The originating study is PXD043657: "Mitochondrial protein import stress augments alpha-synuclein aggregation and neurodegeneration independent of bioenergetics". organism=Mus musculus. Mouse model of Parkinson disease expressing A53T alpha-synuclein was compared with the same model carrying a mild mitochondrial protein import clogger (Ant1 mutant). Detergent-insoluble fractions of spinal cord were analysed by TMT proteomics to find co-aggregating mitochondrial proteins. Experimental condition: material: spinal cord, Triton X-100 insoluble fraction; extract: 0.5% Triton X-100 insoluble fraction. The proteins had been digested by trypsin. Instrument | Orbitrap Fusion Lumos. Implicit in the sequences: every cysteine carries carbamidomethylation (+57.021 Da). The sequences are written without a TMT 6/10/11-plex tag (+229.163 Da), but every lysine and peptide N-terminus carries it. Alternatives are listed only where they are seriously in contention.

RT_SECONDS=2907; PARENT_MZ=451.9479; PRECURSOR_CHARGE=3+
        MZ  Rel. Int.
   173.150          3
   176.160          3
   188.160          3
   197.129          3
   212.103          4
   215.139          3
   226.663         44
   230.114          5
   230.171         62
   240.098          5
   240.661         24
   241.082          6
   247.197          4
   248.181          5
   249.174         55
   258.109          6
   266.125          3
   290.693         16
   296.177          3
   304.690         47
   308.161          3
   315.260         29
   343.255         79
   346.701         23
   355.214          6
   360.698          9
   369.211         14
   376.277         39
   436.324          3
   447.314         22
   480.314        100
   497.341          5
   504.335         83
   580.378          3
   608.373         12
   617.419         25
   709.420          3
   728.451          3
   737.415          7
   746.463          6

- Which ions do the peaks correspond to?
  376.277: y(1) +K; 447.314: y(2) +A; 504.335: y(3) +G; 617.419: y(4) +L; 746.463: y(5) +E; 343.255: b(1) +L; 480.314: b(2) +H; 240.661: b(2)++; 608.373: b(3) +Q; 304.690: b(3)++; 737.415: b(4) +E; 369.211: b(4)++; 728.451: y(5)-H2O; 296.177: b(3)-NH3++; 360.698: b(4)-NH3++; 315.260: a(1); 580.378: a(3); 709.420: a(4); 230.114: QE-CO internal; 240.098: QE-H2O internal; 258.109: QE internal; 266.125: HQ internal; 230.171: whole tag

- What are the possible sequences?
  LHQELGAK (99%)